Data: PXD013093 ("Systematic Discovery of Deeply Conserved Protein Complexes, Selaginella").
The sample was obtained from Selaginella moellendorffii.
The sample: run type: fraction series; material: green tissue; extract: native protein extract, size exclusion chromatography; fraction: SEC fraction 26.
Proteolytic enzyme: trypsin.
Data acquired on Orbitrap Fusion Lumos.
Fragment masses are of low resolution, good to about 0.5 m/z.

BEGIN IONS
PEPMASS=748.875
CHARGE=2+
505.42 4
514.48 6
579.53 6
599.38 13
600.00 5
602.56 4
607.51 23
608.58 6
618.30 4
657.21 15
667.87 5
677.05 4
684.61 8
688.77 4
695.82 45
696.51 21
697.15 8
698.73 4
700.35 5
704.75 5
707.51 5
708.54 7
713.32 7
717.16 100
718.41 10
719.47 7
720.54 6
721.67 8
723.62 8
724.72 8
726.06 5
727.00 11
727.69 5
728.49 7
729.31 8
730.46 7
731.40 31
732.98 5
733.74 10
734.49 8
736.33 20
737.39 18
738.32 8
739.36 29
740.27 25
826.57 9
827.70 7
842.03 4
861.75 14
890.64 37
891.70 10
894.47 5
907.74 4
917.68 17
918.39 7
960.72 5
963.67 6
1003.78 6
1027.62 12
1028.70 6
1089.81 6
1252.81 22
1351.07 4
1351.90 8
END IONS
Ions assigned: {"y(6)": 736.33, "y(8)": 890.64, "y(9)": 1027.62, "y(9)^2": 514.48, "y(11)^2": 599.38, "y(12)^2": 657.21, "b(6)": 607.51, "b(10)": 1003.78, "y(6)-H2O": 718.41, "a(6)": 579.53, "b(6)+i": 608.58, "y(8)+i": 891.70, "y(9)+i": 1028.70}
Assignment: ALDGIHPGLEEAM(ox)K - 99%
Modifications: oxidation on M13; Elemental formula: C64H105N17O22S; Cleavages seen: 6 of 13; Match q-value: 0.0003; Protein: FAD-binding domain-containing protein (SELMODRAFT_413436, D8RPG4); Location: 55-68